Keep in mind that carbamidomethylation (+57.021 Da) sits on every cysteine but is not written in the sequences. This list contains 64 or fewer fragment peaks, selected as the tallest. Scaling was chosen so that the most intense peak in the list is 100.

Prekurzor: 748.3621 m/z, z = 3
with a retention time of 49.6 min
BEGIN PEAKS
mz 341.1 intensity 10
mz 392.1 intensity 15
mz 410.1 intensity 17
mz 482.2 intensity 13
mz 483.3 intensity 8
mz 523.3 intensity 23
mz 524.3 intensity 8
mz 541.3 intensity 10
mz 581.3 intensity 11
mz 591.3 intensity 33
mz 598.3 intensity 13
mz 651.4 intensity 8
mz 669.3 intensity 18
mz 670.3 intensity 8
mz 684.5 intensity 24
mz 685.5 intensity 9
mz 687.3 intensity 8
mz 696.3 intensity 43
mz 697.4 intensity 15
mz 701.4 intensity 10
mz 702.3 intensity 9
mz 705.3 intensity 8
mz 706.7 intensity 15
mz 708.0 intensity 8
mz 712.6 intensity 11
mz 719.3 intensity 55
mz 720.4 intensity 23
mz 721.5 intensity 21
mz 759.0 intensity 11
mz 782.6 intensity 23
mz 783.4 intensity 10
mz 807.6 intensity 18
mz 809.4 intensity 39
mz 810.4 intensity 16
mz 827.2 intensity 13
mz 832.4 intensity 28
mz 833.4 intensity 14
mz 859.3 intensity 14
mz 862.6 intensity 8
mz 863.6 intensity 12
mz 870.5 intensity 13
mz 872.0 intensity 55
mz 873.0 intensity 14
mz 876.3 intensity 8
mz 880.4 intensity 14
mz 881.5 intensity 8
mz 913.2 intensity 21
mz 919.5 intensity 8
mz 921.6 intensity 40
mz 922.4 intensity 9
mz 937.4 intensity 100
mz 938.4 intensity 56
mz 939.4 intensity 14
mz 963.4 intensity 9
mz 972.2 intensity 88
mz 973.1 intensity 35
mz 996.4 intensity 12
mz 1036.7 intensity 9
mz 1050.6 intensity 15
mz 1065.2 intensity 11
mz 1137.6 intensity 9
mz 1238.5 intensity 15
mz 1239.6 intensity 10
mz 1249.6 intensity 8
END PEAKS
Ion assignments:
- y5, 591.3
- y6 +Q, 719.3
- y7 +I, 832.4
- y11++, 684.5
- y13++ +FV, 807.6
- y14++ +E, 872.0
- y15++ +V, 921.6
- y16++ +T, 972.2
- y17++ +E, 1036.7
- y18++ +G, 1065.2
- b8, 876.3
- b12++, 706.7
- b14++ +IQ, 827.2
- b15++ +S, 870.5
- y6-H2O, 701.4
- b8-NH3, 859.3
- y6 isotope, 720.4
- y7 isotope, 833.4
Call: NGETVEFVKDEYIQSDIEK - 0.99
Formula: C98H151N23O37 | Matched intensity: 38% | Bond coverage: 11 of 18 | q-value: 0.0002 | From protein: Thiolase protein-like protein (TCDM_04889, V5BK66) | Measured neutral mass: 2242.064 Da

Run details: The biological material was derived from Trypanosoma cruzi Dm28c. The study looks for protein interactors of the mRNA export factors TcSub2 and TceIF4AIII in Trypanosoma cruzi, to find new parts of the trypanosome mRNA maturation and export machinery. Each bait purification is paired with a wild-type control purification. Sample details: strain: Dm28c; genotype: wild type. Protease used: trypsin. Acquired on LTQ Orbitrap XL ETD. Expect fragment mass errors of up to 0.5 m/z.